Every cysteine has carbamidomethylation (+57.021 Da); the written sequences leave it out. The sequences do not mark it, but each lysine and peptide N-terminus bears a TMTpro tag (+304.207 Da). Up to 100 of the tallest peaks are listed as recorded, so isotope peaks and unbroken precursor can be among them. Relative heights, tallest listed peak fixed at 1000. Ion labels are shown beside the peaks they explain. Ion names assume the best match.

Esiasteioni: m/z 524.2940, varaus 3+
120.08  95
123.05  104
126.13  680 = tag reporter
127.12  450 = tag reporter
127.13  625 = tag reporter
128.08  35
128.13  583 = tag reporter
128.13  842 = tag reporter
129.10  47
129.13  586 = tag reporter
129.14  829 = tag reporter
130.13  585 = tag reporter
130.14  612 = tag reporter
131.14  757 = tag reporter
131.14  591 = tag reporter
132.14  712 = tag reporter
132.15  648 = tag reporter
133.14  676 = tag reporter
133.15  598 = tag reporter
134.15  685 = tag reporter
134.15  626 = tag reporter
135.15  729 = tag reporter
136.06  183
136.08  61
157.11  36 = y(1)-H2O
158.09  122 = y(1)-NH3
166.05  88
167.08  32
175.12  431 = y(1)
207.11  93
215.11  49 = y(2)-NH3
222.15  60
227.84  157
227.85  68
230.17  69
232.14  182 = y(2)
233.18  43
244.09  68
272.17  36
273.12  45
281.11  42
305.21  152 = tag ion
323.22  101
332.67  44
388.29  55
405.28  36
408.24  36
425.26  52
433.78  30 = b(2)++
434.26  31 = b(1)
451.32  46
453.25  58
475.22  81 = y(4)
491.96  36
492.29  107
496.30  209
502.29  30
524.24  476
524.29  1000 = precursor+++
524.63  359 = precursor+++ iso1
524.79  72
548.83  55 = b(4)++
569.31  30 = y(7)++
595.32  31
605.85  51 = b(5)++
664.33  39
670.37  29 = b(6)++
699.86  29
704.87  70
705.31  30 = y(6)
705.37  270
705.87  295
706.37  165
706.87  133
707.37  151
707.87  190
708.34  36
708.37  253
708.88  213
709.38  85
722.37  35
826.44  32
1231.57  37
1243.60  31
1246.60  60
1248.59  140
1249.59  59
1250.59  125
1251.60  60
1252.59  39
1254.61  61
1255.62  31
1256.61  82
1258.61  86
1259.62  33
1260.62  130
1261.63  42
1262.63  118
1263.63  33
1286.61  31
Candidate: EKTENEGR
Reliability: very strong
Could also be: nothing close
Modified residues: only the fixed ones | Elemental formula: C53[13C]14H113N15[15N]4O23 | Monoisotopic mass: 1569.8608 Da | Bond coverage: 6 of 7 | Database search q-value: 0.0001 | From protein: ATP-dependent RNA helicase DDX55 (DDX55, Q8NHQ9) | Species: Homo sapiens | Observed mass: 1569.860 Da | Stretches of unproven order: T3-E4

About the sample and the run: Sample organism: Homo sapiens. Recorded for this sample: method: TMTpro 18-plex, Orbitrap HCD MS2. Protease for the digest: trypsin. Fragment ions were generated by HCD.